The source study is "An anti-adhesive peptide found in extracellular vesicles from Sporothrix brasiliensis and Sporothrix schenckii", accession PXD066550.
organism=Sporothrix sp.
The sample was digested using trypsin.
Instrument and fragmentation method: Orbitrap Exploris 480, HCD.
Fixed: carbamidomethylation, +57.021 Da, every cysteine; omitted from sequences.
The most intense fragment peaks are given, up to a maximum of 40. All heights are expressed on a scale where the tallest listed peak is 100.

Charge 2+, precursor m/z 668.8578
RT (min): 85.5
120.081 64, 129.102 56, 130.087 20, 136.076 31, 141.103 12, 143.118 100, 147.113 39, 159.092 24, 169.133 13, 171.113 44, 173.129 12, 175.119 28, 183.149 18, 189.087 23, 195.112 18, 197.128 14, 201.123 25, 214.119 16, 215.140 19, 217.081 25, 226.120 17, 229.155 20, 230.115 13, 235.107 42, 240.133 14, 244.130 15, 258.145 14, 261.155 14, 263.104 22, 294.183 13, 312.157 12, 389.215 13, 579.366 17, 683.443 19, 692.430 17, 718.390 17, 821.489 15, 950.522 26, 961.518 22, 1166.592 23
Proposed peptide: GISEEEIFSVVK
Conf.: near certain, 99%
PTMs: none
Matched intensity: 59%
Cleavages seen: 5 of 11
Protein: Ribosome biogenesis protein NSA2 homolog (NSA2, A0ABP0B0I7)
Residues: 130-141
Measured neutral mass: 1335.701 Da
Explained peaks:
immonium F	120.081
y1-H2O	129.102
y1-NH3	130.087
a2	143.118
y1	147.113
b2	171.113
IS-CO internal	173.129
SE-CO internal	189.087
IS internal	201.123
SE internal	217.081
y2-NH3	229.155
FS internal	235.107
b3-H2O	240.133
b3	258.145
y6	692.430
y8	950.522
y10	1166.592